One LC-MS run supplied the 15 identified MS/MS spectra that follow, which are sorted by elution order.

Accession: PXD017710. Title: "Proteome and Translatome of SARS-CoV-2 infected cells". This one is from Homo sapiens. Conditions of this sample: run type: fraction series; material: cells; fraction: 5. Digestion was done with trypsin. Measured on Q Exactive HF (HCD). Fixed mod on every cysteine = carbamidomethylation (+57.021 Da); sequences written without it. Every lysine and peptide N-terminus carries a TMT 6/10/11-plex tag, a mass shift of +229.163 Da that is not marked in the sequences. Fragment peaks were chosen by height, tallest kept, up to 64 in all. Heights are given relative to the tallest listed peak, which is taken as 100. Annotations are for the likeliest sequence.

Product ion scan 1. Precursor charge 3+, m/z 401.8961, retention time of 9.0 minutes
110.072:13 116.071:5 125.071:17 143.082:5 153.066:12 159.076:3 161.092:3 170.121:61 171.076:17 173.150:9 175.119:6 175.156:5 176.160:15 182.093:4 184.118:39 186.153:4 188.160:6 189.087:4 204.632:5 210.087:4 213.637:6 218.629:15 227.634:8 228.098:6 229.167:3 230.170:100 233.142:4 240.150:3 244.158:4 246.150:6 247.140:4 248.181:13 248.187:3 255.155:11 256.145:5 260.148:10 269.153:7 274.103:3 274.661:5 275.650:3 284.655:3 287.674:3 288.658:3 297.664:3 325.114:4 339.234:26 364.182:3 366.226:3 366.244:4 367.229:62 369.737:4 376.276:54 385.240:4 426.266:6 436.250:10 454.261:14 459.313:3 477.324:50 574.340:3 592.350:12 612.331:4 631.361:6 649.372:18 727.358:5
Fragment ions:
y1 +K: 376.276
y2 +T: 477.324
y3 +D: 592.350
y4 +G: 649.372
b1 +H: 367.229
b1^2: 184.118
b2 +S: 454.261
b2^2: 227.634
b4 +TG: 612.331
b5 +D: 727.358
b5^2: 364.182
y2-H2O: 459.313
y3-H2O: 574.340
y3-H2O^2: 287.674
y4-H2O: 631.361
b2-H2O: 436.250
b2-H2O^2: 218.629
b3-H2O^2: 269.153
b4-H2O^2: 297.664
a1: 339.234
a2: 426.266
int. TG: 159.076
int. ST-CO: 161.092
int. ST-H2O: 171.076
int. ST: 189.087
int. TGD: 274.103
immonium H: 110.072
cleaved tag: 230.170
Proposed sequence: HSTGDTK
Estimated probability: 0.99
Runners-up: none
PTMs: only the fixed ones; Formula: C45[13C]8H88N12[15N]2O17; Share of listed intensity explained: 65%; Neutral mass: 1202.666 Da

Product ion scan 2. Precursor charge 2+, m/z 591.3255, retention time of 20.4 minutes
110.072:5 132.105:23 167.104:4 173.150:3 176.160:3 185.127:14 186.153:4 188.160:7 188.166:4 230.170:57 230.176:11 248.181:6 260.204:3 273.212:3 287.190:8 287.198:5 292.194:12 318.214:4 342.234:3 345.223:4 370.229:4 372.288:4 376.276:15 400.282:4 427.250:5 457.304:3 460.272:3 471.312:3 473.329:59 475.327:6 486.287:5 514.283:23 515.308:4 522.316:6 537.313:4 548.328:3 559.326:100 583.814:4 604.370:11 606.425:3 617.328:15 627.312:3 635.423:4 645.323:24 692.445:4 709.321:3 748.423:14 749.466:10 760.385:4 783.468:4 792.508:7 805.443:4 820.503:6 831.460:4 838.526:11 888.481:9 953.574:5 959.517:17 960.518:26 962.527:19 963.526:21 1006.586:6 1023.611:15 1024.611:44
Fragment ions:
y1 +K: 376.276
y2 +P: 473.329
y3 +M: 604.370
y5 +GS: 748.423
b1 +G: 287.190
b5: 709.321
y6-CH4SO: 831.460
b2-CH4SO: 370.229
b3-CH4SO: 427.250
b4-CH4SO: 514.283
b5-CH4SO: 645.323
p-CH4SO^2: 559.326
cleaved tag: 230.170
Proposed sequence: GM[Oxidation]GSMPK
Estimated probability: 0.90
Runners-up: none
PTMs: oxidation on M2; Formula: C44[13C]8H90N10[15N]2O14S2; Share of listed intensity explained: 44%; Neutral mass: 1180.636 Da

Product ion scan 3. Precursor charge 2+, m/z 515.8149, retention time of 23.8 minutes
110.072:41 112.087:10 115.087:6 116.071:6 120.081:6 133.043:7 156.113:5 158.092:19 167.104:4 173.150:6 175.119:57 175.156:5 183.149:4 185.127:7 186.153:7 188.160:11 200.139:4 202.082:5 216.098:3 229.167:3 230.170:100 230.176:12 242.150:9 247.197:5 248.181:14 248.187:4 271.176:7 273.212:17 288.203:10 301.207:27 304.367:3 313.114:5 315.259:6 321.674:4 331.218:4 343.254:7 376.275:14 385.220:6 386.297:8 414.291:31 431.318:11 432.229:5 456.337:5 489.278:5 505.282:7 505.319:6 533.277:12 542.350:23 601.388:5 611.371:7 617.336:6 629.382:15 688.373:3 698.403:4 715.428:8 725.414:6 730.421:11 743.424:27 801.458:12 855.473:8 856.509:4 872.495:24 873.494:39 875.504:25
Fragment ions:
y1 +R: 175.119
y2 +L: 288.203
y4 +SN: 489.278
y5 +Q: 617.336
y6 +L: 730.421
b1 +A: 301.207
b2 +L: 414.291
b3 +Q: 542.350
b4 +S: 629.382
b5 +N: 743.424
b6 +L: 856.509
y1-NH3: 158.092
y2-NH3: 271.176
y3-NH3: 385.220
b4-H2O: 611.371
b5-H2O: 725.414
a1: 273.212
a2: 386.297
a4: 601.388
a5: 715.428
immonium R-NH3: 112.087
cleaved tag: 230.170
Proposed sequence: ALQSNLR
Estimated probability: 0.99
Runners-up: none
PTMs: only the fixed ones; Formula: C41[13C]4H80N13[15N]O13; Share of listed intensity explained: 52%; Neutral mass: 1029.615 Da

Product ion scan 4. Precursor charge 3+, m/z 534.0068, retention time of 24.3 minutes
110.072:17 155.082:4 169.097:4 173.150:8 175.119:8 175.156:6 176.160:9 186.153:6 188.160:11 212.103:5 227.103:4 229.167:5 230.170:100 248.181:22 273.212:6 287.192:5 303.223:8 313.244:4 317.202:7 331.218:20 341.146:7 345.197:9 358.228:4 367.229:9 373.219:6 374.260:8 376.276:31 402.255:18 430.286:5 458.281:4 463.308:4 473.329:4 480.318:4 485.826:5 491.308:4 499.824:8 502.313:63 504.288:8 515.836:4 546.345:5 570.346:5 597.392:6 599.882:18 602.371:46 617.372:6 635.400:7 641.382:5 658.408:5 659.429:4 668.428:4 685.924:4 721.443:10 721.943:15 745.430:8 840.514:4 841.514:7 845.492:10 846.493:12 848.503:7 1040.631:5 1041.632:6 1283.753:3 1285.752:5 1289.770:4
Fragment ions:
y1 +K: 376.276
y3 +PE: 602.371
y4^2 +K: 480.318
y5^2 +A: 515.836
y7^2 +PA: 599.882
y8^2 +A: 635.400
b1 +T: 331.218
b2 +A: 402.255
b4 +PA: 570.346
b5 +A: 641.382
b6^2 +K: 499.824
b6-NH3^2: 491.308
a1: 303.223
a2: 374.260
int. PAAK: 597.392
cleaved tag: 230.170
Proposed sequence: TAPAAKPEK
Estimated probability: 0.99
Runners-up: none
PTMs: only the fixed ones; Formula: C64[13C]12H129N14[15N]3O19; Share of listed intensity explained: 43%; Neutral mass: 1598.999 Da

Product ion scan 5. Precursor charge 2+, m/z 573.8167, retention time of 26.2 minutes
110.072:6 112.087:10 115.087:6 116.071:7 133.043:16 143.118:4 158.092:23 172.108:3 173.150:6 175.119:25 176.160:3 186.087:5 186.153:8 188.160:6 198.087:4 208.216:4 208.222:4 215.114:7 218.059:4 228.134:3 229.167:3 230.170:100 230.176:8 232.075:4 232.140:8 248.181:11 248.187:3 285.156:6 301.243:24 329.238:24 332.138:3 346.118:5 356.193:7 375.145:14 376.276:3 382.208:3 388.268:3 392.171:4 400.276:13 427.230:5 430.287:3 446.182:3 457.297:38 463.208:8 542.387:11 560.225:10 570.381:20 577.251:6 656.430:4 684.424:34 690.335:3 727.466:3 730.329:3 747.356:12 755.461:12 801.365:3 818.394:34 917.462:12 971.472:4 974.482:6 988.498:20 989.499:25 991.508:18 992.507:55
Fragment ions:
y1 +R: 175.119
y2 +G: 232.140
y3 +C: 392.171
y4 +A: 463.208
y5 +N: 577.251
y6 +I: 690.335
y7 +G: 747.356
y8 +A: 818.394
b1 +V: 329.238
b2 +A: 400.276
b3 +G: 457.297
b4 +I: 570.381
b5 +N: 684.424
b6 +A: 755.461
y1-NH3: 158.092
y2-NH3: 215.114
y3-NH3: 375.145
y4-NH3: 446.182
y5-NH3: 560.225
y7-NH3: 730.329
y8-NH3: 801.365
a1: 301.243
a4: 542.387
a5: 656.430
a6: 727.466
int. NA: 186.087
int. CG: 218.059
int. IN: 228.134
int. AC: 232.075
int. GIN: 285.156
int. NAC: 346.118
int. AGIN: 356.193
immonium R-NH3: 112.087
immonium C(cam): 133.043
cleaved tag: 230.170
Proposed sequence: VAGINACGR
Estimated probability: 0.99
Runners-up: none
PTMs: only the fixed ones; Formula: C44[13C]4H84N15[15N]O14S; Share of listed intensity explained: 67%; Neutral mass: 1145.619 Da

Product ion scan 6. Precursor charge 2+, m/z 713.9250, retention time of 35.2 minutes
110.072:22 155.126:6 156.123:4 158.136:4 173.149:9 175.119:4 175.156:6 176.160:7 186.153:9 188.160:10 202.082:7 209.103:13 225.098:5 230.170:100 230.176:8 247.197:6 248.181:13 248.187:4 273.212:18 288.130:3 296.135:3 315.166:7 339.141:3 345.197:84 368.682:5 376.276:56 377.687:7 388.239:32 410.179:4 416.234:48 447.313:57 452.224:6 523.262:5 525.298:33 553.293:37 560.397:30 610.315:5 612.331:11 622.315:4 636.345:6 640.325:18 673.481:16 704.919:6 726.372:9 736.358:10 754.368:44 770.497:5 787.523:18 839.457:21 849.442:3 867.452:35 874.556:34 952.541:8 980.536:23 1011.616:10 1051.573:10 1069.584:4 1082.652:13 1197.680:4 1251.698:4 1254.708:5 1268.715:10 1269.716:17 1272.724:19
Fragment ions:
y1 +K: 376.276
y2 +A: 447.313
y3 +L: 560.397
y4 +L: 673.481
y5 +N: 787.523
y6 +S: 874.556
y7 +H: 1011.616
y8 +A: 1082.652
b1 +D: 345.197
b2 +A: 416.234
b3 +H: 553.293
b4 +S: 640.325
b5 +N: 754.368
b5^2: 377.687
b6 +L: 867.452
b7 +L: 980.536
b8 +A: 1051.573
y5-NH3: 770.497
b4-H2O: 622.315
b5-H2O: 736.358
b5-H2O^2: 368.682
b6-H2O: 849.442
a2: 388.239
a3: 525.298
a4: 612.331
a5: 726.372
a6: 839.457
a7: 952.541
p-H2O^2: 704.919
int. SN: 202.082
int. AH: 209.103
int. HS: 225.098
int. AHS: 296.135
int. SNL: 315.166
int. HSN: 339.141
int. AHSN: 410.179
int. HSNL: 452.224
immonium H: 110.072
cleaved tag: 230.170
Proposed sequence: DAHSNLLAK
Estimated probability: 0.99
Runners-up: none
PTMs: only the fixed ones; Formula: C57[13C]8H109N15[15N]2O18; Share of listed intensity explained: 82%; Neutral mass: 1425.835 Da

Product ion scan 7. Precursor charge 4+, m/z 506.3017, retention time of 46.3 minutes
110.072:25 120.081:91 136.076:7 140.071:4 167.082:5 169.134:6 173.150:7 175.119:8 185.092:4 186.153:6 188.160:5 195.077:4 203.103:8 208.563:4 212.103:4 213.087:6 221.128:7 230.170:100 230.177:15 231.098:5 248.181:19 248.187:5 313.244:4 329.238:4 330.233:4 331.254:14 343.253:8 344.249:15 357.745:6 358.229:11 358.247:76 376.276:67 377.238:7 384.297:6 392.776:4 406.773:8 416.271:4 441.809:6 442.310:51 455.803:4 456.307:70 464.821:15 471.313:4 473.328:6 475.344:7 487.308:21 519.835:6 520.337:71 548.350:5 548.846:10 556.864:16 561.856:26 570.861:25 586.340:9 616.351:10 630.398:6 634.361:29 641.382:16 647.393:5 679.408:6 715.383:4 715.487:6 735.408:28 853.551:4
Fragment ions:
y1 +K: 376.276
y3 +EE: 634.361
y4 +T: 735.408
b1 +Q: 358.229
b2 +K: 715.487
b2^2: 358.247
b3^2 +P: 406.773
b4^2 +V: 456.307
b5^2 +Q: 520.337
b6^2 +T: 570.861
y2-H2O: 487.308
y3-H2O: 616.351
b6-H2O^2: 561.856
a1: 330.233
int. TE-CO: 203.103
int. TE-H2O: 213.087
int. TE: 231.098
immonium F: 120.081
cleaved tag: 230.170
Proposed sequence: QKPVQTFTEEK
Estimated probability: 0.99
Runners-up: none
PTMs: only the fixed ones; Formula: C83[13C]12H155N18[15N]3O26; Share of listed intensity explained: 63%; Neutral mass: 2021.178 Da

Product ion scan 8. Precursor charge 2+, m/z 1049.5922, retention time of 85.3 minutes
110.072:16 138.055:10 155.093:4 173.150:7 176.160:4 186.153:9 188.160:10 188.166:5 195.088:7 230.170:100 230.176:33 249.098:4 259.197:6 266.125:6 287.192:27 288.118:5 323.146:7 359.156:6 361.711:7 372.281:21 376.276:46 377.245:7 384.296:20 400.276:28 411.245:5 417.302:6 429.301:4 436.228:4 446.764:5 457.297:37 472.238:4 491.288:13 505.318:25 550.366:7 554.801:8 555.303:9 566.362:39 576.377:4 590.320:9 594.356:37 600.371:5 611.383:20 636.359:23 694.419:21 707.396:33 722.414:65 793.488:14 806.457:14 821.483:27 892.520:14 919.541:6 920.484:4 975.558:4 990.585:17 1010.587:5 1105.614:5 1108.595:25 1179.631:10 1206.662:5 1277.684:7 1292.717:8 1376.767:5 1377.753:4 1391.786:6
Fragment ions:
y1 +K: 376.276
y2 +E: 505.318
y3 +M: 636.359
y4 +A: 707.396
y5 +V: 806.457
y6 +L: 919.541
y7 +A: 990.585
y8 +D: 1105.614
y9 +T: 1206.662
y11 +VA: 1376.767
b1 +G: 287.192
b2 +L: 400.276
b3 +G: 457.297
b4 +H: 594.356
b5 +Q: 722.414
b6 +V: 821.483
b7 +A: 892.520
b9 +TD: 1108.595
b9^2: 554.801
b10 +A: 1179.631
b10^2: 590.320
b11 +L: 1292.717
b12 +V: 1391.786
b8-H2O: 975.558
a1: 259.197
a2: 372.281
a3: 429.301
a4: 566.362
a5: 694.419
a6: 793.488
int. GH: 195.088
int. HQ: 266.125
int. ATD: 288.118
int. GHQ: 323.146
int. ATDA: 359.156
int. LGHQ: 436.228
immonium H: 110.072
cleaved tag: 230.170
b9^2 M+1: 555.303
Proposed sequence: GLGHQVATDALVAMEK
Estimated probability: 0.99
Runners-up: none
PTMs: only the fixed ones; Formula: C86[13C]8H158N22[15N]2O27S; Share of listed intensity explained: 78%; Neutral mass: 2097.170 Da

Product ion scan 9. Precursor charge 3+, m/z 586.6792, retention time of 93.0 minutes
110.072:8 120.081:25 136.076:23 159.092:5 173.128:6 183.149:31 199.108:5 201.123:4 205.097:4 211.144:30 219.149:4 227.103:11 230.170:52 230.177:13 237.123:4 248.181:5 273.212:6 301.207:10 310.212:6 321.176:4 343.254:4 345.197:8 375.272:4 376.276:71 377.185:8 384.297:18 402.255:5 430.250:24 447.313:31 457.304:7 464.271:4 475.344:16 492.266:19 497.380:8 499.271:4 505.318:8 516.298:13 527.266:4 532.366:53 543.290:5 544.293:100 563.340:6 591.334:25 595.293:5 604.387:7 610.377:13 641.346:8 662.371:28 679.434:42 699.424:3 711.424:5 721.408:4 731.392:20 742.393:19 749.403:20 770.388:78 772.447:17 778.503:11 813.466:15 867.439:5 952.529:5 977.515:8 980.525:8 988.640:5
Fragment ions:
y1 +K: 376.276
y2 +V: 475.344
y3 +G: 532.366
y4 +F: 679.434
y5 +V: 778.503
y7 +PL: 988.640
b1 +A: 301.207
b2 +E: 430.250
b3 +N: 544.293
b4 +P: 641.346
b5 +E: 770.388
b6 +P: 867.439
b7 +L: 980.525
b3-NH3: 527.266
a1: 273.212
a2: 402.255
a3: 516.298
a5: 742.393
a7: 952.529
int. PL-CO: 183.149
int. PE-CO: 199.108
int. FG: 205.097
int. PL: 211.144
int. PE: 227.103
int. PLV: 310.212
immonium F: 120.081
cleaved tag: 230.170
Proposed sequence: AENPEPLVFGVK
Estimated probability: 0.99
Runners-up: none
PTMs: only the fixed ones; Formula: C76[13C]8H134N16[15N]2O22; Share of listed intensity explained: 63%; Neutral mass: 1757.016 Da
Probable co-eluting peptide: DFVASIDATYAK, 3+, precursor 586.99. Ions: y2 447.313, b2 492.266, b3 591.334, y3 610.377, b4 662.371, y4 711.424, b5 749.403, b7 977.515

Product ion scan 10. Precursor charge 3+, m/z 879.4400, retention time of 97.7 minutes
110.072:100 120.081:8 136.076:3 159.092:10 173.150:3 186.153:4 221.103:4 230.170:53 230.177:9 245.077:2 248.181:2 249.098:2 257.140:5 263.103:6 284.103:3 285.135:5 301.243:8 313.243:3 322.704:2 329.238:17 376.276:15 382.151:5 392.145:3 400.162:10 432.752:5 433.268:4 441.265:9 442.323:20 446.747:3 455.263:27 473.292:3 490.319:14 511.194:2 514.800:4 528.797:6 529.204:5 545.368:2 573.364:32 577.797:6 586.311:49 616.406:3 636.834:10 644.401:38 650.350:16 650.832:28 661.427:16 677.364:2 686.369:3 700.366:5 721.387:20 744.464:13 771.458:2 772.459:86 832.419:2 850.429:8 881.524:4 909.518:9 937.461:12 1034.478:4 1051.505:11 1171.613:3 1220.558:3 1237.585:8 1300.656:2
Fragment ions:
y1 +K: 376.276
y2 +N: 490.319
y3 +C: 650.350
y4 +A: 721.387
y5 +E: 850.429
y6 +S: 937.461
y7 +N: 1051.505
y8 +W: 1237.585
b1 +V: 329.238
b2 +L: 442.323
b3 +M: 573.364
b4 +A: 644.401
b5 +Q: 772.459
b6 +H: 909.518
b6^2: 455.263
b7^2 +F: 528.797
b8 +D: 1171.613
b8^2: 586.311
b9 +E: 1300.656
b9^2: 650.832
b10^2 +V: 700.366
y2-NH3: 473.292
y5-H2O: 832.419
y7-NH3: 1034.478
y8-NH3: 1220.558
b6-NH3^2: 446.747
b8-NH3^2: 577.797
a1: 301.243
a3: 545.368
a4: 616.406
a5: 744.464
a6: 881.524
int. DE: 245.077
int. HF-CO: 257.140
int. FD: 263.103
int. HF: 285.135
int. FDE: 392.145
int. HFD: 400.162
int. HFDE: 529.204
immonium H: 110.072
immonium F: 120.081
immonium W: 159.092
cleaved tag: 230.170
Proposed sequence: VLMAQHFDEVWNSEACNK
Estimated probability: 0.99
Runners-up: none
PTMs: only the fixed ones; Formula: C110[13C]8H180N28[15N]2O34S2; Share of listed intensity explained: 88%; Neutral mass: 2635.298 Da

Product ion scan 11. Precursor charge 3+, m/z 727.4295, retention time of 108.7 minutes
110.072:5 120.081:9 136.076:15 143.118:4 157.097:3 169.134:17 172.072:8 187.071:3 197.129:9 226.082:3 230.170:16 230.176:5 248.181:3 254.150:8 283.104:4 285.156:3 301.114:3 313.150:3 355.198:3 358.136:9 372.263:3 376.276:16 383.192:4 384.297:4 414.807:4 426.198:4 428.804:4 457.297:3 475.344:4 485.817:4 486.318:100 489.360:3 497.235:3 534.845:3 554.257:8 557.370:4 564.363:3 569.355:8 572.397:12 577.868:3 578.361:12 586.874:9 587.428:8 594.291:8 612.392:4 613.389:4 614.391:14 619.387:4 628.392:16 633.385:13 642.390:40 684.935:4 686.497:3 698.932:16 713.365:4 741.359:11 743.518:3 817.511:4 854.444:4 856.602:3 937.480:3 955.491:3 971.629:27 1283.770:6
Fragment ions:
b1 +K: 587.428
b2 +V: 686.497
b3 +G: 743.518
b3^2: 372.263
b4 +L: 856.602
b4^2: 428.804
b5 +D: 971.629
b5^2: 486.318
b6^2 +P: 534.845
b7^2 +S: 578.361
b8 +Q: 1283.770
b8^2: 642.390
b9^2 +L: 698.932
b7-H2O^2: 569.355
b8-H2O^2: 633.385
int. VG: 157.097
int. PV-CO: 169.134
int. NG: 172.072
int. GE: 187.071
int. PV: 197.129
int. PVG: 254.150
int. GEN-H2O: 283.104
int. NGI: 285.156
int. GEN: 301.114
int. PSQ: 313.150
int. GENG: 358.136
int. GLDP: 383.192
int. PVGEN: 497.235
int. PVGENG: 554.257
cleaved tag: 230.170
Proposed sequence: KVGLDPSQLPVGENGIV
Estimated probability: 0.99
Runners-up: none
PTMs: only the fixed ones; Formula: C92[13C]8H168N22[15N]2O29; Share of listed intensity explained: 63%; Neutral mass: 2179.267 Da

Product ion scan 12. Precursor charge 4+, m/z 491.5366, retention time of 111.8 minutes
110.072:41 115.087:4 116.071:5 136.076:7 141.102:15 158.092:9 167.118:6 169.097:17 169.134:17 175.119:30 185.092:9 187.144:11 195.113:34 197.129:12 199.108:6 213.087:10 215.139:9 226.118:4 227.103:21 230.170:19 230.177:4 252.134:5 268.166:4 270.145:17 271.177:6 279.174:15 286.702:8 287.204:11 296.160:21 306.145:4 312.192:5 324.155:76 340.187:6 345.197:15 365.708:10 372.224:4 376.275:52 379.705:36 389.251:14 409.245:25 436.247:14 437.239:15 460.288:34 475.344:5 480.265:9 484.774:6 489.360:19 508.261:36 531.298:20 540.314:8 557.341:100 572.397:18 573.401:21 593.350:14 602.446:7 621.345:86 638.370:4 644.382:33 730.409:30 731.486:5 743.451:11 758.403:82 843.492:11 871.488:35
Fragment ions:
y1 +R: 175.119
y3 +TL: 389.251
y4 +A: 460.288
y5 +P: 557.341
y5^2: 279.174
y14^3: 540.314
b1 +D: 345.197
b2 +Y: 508.261
b3 +L: 621.345
b4 +H: 758.403
b4^2: 379.705
b5 +L: 871.488
b5^2: 436.247
b6^2 +P: 484.774
y1-NH3: 158.092
y2-NH3: 271.177
y3-NH3: 372.224
a2: 480.265
a3: 593.350
a4: 730.409
a5: 843.492
int. PA-CO: 141.102
int. PP-CO: 167.118
int. PA: 169.097
int. VP-CO: 169.134
int. TL-CO: 187.144
int. PP: 195.113
int. VP: 197.129
int. PE-CO: 199.108
int. TL: 215.139
int. PE: 227.103
int. PAT-H2O: 252.134
int. VPA: 268.166
int. PAT: 270.145
int. PPE-H2O: 306.145
int. PPE: 324.155
int. PEI: 340.187
int. LPPE: 437.239
immonium H: 110.072
immonium Y: 136.076
cleaved tag: 230.170
Proposed sequence: DYLHLPPEIVPATLR
Estimated probability: 0.99
Runners-up: none
PTMs: only the fixed ones; Formula: C89[13C]4H148N21[15N]O24; Share of listed intensity explained: 75%; Neutral mass: 1962.117 Da

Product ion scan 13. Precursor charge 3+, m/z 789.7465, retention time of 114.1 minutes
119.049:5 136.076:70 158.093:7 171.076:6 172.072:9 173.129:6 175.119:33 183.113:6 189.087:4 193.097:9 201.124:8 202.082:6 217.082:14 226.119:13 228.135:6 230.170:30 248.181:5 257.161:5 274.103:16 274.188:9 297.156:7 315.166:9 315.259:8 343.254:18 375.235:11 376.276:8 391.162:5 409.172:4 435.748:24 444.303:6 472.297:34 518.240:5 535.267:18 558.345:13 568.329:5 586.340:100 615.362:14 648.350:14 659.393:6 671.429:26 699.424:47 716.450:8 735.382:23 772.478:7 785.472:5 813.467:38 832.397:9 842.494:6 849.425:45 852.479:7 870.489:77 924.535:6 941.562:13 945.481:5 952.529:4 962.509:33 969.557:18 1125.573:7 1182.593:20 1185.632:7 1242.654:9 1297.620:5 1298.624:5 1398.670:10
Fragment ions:
y1 +R: 175.119
y2 +V: 274.188
y3 +T: 375.235
y4 +C: 535.267
y5 +L: 648.350
y6 +S: 735.382
y7 +N: 849.425
y8 +L: 962.509
y9 +Y: 1125.573
y10 +G: 1182.593
y11 +D: 1297.620
y12 +T: 1398.670
b1 +L: 343.254
b2 +E: 472.297
b3 +N: 586.340
b4 +I: 699.424
b5 +N: 813.467
b6 +G: 870.489
b7 +V: 969.557
b9 +TD: 1185.632
b10 +G: 1242.654
y1-NH3: 158.093
y2-NH3: 257.161
y4-NH3: 518.240
y7-NH3: 832.397
y8-NH3: 945.481
b3-H2O: 568.329
b6-H2O: 852.479
b7-NH3: 952.529
a1: 315.259
a2: 444.303
a3: 558.345
a4: 671.429
a5: 785.472
a6: 842.494
a7: 941.562
int. NG: 172.072
int. VT-CO: 173.129
int. VT-H2O: 183.113
int. TD-CO: 189.087
int. VT: 201.124
int. NS: 202.082
int. TD: 217.082
int. NI: 228.135
int. TDG: 274.103
int. LNS-H2O: 297.156
int. LNS: 315.166
immonium Y: 136.076
cleaved tag: 230.170
y11 M+1: 1298.624
Proposed sequence: LENINGVTDGYLNSLCTVR
Estimated probability: 0.99
Runners-up: none
PTMs: only the fixed ones; Formula: C98[13C]4H168N27[15N]O34S; Share of listed intensity explained: 88%; Neutral mass: 2366.218 Da

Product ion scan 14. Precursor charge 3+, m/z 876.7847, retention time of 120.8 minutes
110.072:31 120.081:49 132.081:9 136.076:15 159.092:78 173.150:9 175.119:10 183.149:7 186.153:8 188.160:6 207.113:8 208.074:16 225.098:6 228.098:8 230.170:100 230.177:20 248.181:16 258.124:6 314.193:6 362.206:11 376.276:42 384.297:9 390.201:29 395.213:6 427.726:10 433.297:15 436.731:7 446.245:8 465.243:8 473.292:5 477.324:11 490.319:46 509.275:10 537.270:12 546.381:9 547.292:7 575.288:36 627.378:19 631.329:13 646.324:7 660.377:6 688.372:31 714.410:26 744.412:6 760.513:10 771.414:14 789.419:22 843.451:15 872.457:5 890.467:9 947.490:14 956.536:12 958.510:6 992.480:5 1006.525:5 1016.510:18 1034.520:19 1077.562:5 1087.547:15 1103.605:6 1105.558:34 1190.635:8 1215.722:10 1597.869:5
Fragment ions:
y1 +K: 376.276
y2 +N: 490.319
y3 +H: 627.378
y3^2: 314.193
y4 +S: 714.410
y5 +E: 843.451
y6 +L: 956.536
y7 +F: 1103.605
y8 +S: 1190.635
b2 +SE: 446.245
b3 +E: 575.288
b4 +I: 688.372
b5 +T: 789.419
b6 +T: 890.467
b7 +G: 947.490
b8 +S: 1034.520
b9 +A: 1105.558
y2-NH3: 473.292
b5-H2O: 771.414
b6-H2O: 872.457
b8-H2O: 1016.510
b9-H2O: 1087.547
a3: 547.292
a4: 660.377
a8: 1006.525
a9: 1077.562
int. SH: 225.098
int. AW: 258.124
int. FLE: 390.201
immonium H: 110.072
immonium F: 120.081
immonium W: 159.092
cleaved tag: 230.170
Proposed sequence: SEEITTGSAWFSFLESHNK
Estimated probability: 0.99
Runners-up: none
PTMs: only the fixed ones; Formula: C113[13C]8H180N26[15N]2O37; Share of listed intensity explained: 71%; Neutral mass: 2627.332 Da

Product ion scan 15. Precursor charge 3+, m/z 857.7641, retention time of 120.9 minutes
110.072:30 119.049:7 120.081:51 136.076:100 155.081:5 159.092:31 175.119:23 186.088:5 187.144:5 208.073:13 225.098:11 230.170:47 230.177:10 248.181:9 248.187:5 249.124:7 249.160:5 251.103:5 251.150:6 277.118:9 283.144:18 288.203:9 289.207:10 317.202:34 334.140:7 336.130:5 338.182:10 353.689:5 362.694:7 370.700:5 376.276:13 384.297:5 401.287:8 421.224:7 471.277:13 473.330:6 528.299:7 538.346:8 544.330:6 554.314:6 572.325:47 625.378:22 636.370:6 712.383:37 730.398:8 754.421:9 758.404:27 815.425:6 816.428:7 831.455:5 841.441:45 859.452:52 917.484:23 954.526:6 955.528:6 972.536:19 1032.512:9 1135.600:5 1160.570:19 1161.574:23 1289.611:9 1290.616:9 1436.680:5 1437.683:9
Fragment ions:
y1 +R: 175.119
y2 +L: 288.203
y3 +L: 401.287
y4 +H: 538.346
y5 +S: 625.378
y6 +E: 754.421
y7 +Y: 917.484
y8 +D: 1032.512
y10 +GA: 1160.570
y11 +E: 1289.611
y12 +F: 1436.680
b1 +S: 317.202
b3 +PG: 471.277
b4 +T: 572.325
b5 +W: 758.404
b6 +T: 859.452
b7 +I: 972.536
b8 +Y: 1135.600
b4-H2O: 554.314
b6-H2O: 841.441
b7-H2O: 954.526
a1: 289.207
a4: 544.330
a6: 831.455
int. PG: 155.081
int. SH: 225.098
int. FE-CO: 249.124
int. HL: 251.150
int. FE: 277.118
int. FEG: 334.140
int. SHL: 338.182
immonium H: 110.072
immonium F: 120.081
immonium Y: 136.076
immonium W: 159.092
cleaved tag: 230.170
b7-H2O M+1: 955.528
y10 M+1: 1161.574
y11 M+1: 1290.616
Proposed sequence: SPGTWTIYFEGADYESHLLR
Estimated probability: 0.99
Runners-up: none
PTMs: only the fixed ones; Formula: C116[13C]4H172N27[15N]O35; Share of listed intensity explained: 78%; Neutral mass: 2570.270 Da